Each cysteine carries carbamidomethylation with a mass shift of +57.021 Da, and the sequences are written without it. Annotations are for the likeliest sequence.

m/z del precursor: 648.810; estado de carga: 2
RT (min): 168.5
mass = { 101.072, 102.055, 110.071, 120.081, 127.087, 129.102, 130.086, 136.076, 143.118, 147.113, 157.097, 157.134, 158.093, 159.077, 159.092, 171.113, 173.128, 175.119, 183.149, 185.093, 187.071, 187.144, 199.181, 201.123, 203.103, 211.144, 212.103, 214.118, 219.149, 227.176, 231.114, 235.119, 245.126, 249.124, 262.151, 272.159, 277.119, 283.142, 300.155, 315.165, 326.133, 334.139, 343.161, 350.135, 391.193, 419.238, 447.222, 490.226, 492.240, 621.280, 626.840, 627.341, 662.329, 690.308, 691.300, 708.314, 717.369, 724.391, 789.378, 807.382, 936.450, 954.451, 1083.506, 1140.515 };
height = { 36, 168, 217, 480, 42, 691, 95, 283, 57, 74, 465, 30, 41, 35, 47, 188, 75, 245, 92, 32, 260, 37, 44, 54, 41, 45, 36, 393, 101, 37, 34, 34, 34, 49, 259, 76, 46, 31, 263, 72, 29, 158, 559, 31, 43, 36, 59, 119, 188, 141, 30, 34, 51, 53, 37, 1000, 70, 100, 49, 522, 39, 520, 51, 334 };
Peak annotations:
y1+ +R	175.119
y2+ +S	262.151
y3+ +E	391.193
y4+ +T	492.240
y5+ +E	621.280
y6+ +S	708.314
y7+ +V	807.382
y8+ +F	954.451
y10+ +GE	1140.515
b1+ +(+43.01)-L	157.097
b2+ +G	214.118
b3+ +E	343.161
b4+ +F	490.226
y1-NH3+	158.093
y2-NH3+	245.126
y6-H2O+	690.308
y7-H2O+	789.378
a1+	129.102
a3+	315.165
internal-GE-CO	159.077
internal-GE	187.071
internal-EF-CO	249.124
internal-EF	277.119
internal-GEF	334.139
Imm-E	102.055
Imm-F	120.081
Possible identities:
  (+43.01)-LGEFVSETESR: confident, 99%
PTMs: carbamylation on the N-terminus; Bonds covered: 10 of 10; Organism: Homo sapiens; Measured neutral mass: 1295.605 Da

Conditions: Organism: Homo sapiens. Sample conditions: material: saphenous vein tissue; clinical group: varicose vein; extract: 0.5 M NaCl extract. Dissociation method: HCD.